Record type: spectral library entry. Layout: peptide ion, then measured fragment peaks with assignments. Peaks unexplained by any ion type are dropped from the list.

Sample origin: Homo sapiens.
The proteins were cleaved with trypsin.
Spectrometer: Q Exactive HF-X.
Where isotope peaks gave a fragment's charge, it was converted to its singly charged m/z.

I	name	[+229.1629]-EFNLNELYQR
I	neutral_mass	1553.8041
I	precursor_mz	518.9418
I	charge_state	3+
230.171 <1.00> = intact tag
620.326 <0.47> = b3
136.076 <0.35> = imm. Y
466.242 <0.29> = y3
175.119 <0.28> = y1
506.282 <0.28> = b2
359.213 <0.25> = b1
579.326 <0.15> = y4
120.081 <0.14> = imm. F
286.152 <0.10> = y2-NH3
592.329 <0.10> = a3
708.370 <0.09> = y5
303.178 <0.09> = y2
733.410 <0.07> = b4
478.287 <0.06> = a2
331.218 <0.06> = a1
158.093 <0.05> = y1-NH3
101.071 <0.04> = imm. Q
102.055 <0.04> = imm. E
449.215 <0.04> = y3-NH3
488.272 <0.03> = b2-H2O
847.452 <0.03> = b5
112.087 <0.03> = imm. R-NH3
822.414 <0.03> = y6
Match confidence: 0.99